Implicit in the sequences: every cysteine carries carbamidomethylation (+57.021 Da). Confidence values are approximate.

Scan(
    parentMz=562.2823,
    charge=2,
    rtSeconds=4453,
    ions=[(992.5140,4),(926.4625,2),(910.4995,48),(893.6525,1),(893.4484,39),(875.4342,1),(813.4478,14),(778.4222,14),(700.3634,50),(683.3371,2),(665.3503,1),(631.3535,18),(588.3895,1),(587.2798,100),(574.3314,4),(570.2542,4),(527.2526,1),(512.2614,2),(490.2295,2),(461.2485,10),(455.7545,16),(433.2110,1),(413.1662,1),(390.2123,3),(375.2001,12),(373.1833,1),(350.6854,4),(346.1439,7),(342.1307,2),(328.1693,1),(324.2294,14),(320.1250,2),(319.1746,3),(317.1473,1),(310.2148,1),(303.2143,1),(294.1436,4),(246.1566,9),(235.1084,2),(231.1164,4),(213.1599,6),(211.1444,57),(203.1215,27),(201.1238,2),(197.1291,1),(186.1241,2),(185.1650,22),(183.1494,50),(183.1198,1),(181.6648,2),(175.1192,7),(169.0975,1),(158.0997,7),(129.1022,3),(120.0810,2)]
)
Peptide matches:
  MVDFGLAAGSR, probability 99%
Molecular formula: C48H78N14O15S; Monoisotopic mass: 1122.5492 Da; Precursor mass error: +0.8 ppm; Matched intensity: 25%; Cleavages seen: 9 of 10; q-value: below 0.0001; From protein: Nucleotide-binding protein Rv1421 (Rv1421, P9WFQ3); Taxon: Mycobacterium tuberculosis
Ions assigned:
immonium F 120.0810
y1 175.1192
a2 203.1215
b2 231.1164
y3 319.1746
internal DFG 320.1250
b3 346.1439
y4-NH3 373.1833
y4 390.2123
internal DFGL 433.2110
y5 461.2485
y6 574.3314
y7 631.3535
y8 778.4222
y9-H2O 875.4342
y9 893.4484
y10 992.5140
Looks chimeric with: IVPIIPDEAR (2+), giving b2 213.1599, y2 246.1566, b3 310.2148, y3 375.2001, y4 490.2295, y5 587.2798, y6 700.3634, y7 813.4478, y8 910.4995

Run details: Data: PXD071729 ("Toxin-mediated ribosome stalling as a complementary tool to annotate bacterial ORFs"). Sampled organism(s): Mycobacterium tuberculosis H37Rv. Proteins were subjected to digestion with trypsin. The data come from Orbitrap Eclipse.